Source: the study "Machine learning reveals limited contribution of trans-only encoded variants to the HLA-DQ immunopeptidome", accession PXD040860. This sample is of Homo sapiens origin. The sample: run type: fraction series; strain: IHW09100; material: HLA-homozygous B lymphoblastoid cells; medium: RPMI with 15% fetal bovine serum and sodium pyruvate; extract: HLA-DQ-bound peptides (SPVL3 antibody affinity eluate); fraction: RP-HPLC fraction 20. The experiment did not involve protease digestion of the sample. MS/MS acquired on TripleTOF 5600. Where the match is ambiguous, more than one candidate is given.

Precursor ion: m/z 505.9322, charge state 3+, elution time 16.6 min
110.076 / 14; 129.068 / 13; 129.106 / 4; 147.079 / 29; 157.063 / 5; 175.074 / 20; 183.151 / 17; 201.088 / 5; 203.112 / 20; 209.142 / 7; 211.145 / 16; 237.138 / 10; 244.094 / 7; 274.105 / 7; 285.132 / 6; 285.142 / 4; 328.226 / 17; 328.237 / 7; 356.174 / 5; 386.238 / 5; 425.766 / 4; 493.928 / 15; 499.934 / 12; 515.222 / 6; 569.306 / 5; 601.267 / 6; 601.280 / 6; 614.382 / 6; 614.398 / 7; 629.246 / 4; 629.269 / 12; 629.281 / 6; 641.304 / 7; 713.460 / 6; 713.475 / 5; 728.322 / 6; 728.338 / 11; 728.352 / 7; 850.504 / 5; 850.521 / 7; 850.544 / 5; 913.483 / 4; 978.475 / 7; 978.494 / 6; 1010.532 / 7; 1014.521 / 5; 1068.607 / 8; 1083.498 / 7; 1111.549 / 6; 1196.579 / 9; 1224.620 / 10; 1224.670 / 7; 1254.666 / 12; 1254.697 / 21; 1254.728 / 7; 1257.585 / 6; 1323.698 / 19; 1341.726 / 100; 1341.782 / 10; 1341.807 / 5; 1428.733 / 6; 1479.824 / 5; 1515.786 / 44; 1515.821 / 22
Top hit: SSSGEAFHVGKTPIV
Reliability: secure
PTMs: none; Matched intensity: 47%; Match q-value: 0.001; From protein: Alpha-2-HS-glycoprotein (AHSG, P12763); Location: 323-337; Protein's organism: Bos taurus; Measured neutral mass: 1514.775 Da; Residues the ladder does not order: G4-E5, A6-F7, G10-T12, P13-V15
Peak annotations:
110.076 / 14 (?); 129.068 / 13 (?); 129.106 / 4 (?); 147.079 / 29 (a2); 157.063 / 5 (b2-H2O); 175.074 / 20 (b2); 183.151 / 17 (?); 201.088 / 5 (?); 203.112 / 20 (?); 209.142 / 7 (?); 211.145 / 16 (?); 237.138 / 10 (?); 244.094 / 7 (b3-H2O); 274.105 / 7 (internal SGE); 285.132 / 6 (?); 285.142 / 4 (?); 328.226 / 17 (y3); 328.237 / 7 (?); 356.174 / 5 (internal AFH); 386.238 / 5 (internal VGKT); 425.766 / 4 (y8++); 493.928 / 15 (?); 499.934 / 12 (precursor-H2O+++); 515.222 / 6 (?); 569.306 / 5 (?); 601.267 / 6 (?); 601.280 / 6 (?); 614.382 / 6 (y6); 614.398 / 7 (?); 629.246 / 4 (?); 629.269 / 12 (?); 629.281 / 6 (?); 641.304 / 7 (?); 713.460 / 6 (y7); 713.475 / 5 (?); 728.322 / 6 (?); 728.338 / 11 (?); 728.352 / 7 (?); 850.504 / 5 (?); 850.521 / 7 (y8); 850.544 / 5 (?); 913.483 / 4 (?); 978.475 / 7 (?); 978.494 / 6 (?); 1010.532 / 7 (?); 1014.521 / 5 (?); 1068.607 / 8 (y10); 1083.498 / 7 (?); 1111.549 / 6 (?); 1196.579 / 9 (?); 1224.620 / 10 (?); 1224.670 / 7 (?); 1254.666 / 12 (?); 1254.697 / 21 (y12); 1254.728 / 7 (?); 1257.585 / 6 (?); 1323.698 / 19 (y13-H2O); 1341.726 / 100 (y13); 1341.782 / 10 (?); 1341.807 / 5 (?); 1428.733 / 6 (y14); 1479.824 / 5 (?); 1515.786 / 44 (precursor); 1515.821 / 22 (?)